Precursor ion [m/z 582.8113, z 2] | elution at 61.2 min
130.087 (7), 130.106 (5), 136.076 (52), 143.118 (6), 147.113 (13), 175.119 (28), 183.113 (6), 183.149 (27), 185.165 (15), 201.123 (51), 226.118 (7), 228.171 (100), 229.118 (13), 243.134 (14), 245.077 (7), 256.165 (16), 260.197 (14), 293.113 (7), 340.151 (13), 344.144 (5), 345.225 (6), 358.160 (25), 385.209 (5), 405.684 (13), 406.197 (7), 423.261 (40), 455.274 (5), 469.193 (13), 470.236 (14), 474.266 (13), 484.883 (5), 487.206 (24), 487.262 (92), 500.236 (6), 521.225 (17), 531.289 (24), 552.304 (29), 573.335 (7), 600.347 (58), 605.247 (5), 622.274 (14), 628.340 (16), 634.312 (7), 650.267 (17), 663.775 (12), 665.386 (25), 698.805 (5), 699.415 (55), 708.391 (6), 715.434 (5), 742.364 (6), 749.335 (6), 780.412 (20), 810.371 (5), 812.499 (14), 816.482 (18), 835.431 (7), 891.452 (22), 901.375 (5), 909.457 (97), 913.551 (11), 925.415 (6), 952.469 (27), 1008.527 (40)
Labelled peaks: 130.087 y1-NH3+, 136.076 Y immonium, 147.113 y1+, 228.171 a2+, 256.165 b2+, 260.197 y2+, 340.151 int. EDI-H2O, 344.144 int. VED, 358.160 int. EDI, 385.209 b3+, 406.197 int. IEY, 423.261 y3+, 487.206 int. EDIE, 500.236 b4+, 521.225 int. DIEY, 552.304 y4+, 665.386 y5+, 742.364 b6+, 780.412 y6+, 891.452 y7-H2O+, 909.457 y7+, 1008.527 y8+
Sequence: [Carbamidomethyl]-VVEDIEYLK 0.85; another sequence or form 0.15
PTMs: carbamidomethylation on the N-terminus | Formula: C53H85N11O18 | Theoretical neutral mass: 1163.6074 Da | Error: +0.6 ppm | Share of listed intensity explained: 46% | Bond coverage: 8 of 8 | Protein match: NADH dehydrogenase [ubiquinone] 1 alpha subcomplex subunit 10, mitochondrial (Ndufa10, Q99LC3) | Protein positions: 269-277 | Organism: Mus musculus | Neutral mass: 1163.608 Da

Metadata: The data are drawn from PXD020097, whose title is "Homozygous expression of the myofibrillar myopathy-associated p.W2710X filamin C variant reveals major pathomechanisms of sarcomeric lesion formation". The sample originates from Mus musculus. Sample details: material: soleus muscle fiber sarcoplasm, laser-microdissected; extract: tryptic digest. Digestion was done with trypsin. Instrument used: Q Exactive.